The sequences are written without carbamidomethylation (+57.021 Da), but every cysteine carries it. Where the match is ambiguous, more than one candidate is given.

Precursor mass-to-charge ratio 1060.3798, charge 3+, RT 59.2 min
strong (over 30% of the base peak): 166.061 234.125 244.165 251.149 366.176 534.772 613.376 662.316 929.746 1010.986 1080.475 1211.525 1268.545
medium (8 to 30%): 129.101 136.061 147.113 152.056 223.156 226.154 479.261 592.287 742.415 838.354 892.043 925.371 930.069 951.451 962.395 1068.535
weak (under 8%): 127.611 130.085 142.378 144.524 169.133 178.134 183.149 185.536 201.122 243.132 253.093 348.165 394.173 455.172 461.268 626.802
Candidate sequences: {"IHDLEDDLEMS(+79.97)S(+79.97)DAS(+79.97)DAS(+79.97)GEEGGRVPK": "very likely"}
PTMs: phosphorylation on S11, phosphorylation on S12, phosphorylation on S15 and phosphorylation on S18; Monoisotopic mass: 3178.1165 Da; Share of listed intensity explained: 58%; Backbone bonds with an ion: 11 of 26; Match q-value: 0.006; Source protein: General transcription factor IIF subunit 1 (GTF2F1, P35269); Protein's organism: Homo sapiens; Measured neutral mass: 3178.118 Da; Residues the ladder does not order: I1-H2, E5-D7, S11-E20, G22-V25
Labelled peaks:
129.101: y1-H2O
130.085: y1-NH3
147.113: y1
223.156: a2
226.154: y2-H2O
243.132: internal LE
244.165: y2
251.149: b2
253.093: internal HD
348.165: b3-H2O
366.176: b3
479.261: b4
534.772: y11-H3PO4++
592.287: y12-H3PO4++
613.376: y6
742.415: y7
838.354: b7
951.451: b8
1068.535: y11-H3PO4
1080.475: b9
1211.525: b10

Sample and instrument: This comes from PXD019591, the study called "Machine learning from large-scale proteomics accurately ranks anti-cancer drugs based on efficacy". This one is from Homo sapiens. Protease: trypsin. The instrument in this experiment was Q Exactive Plus.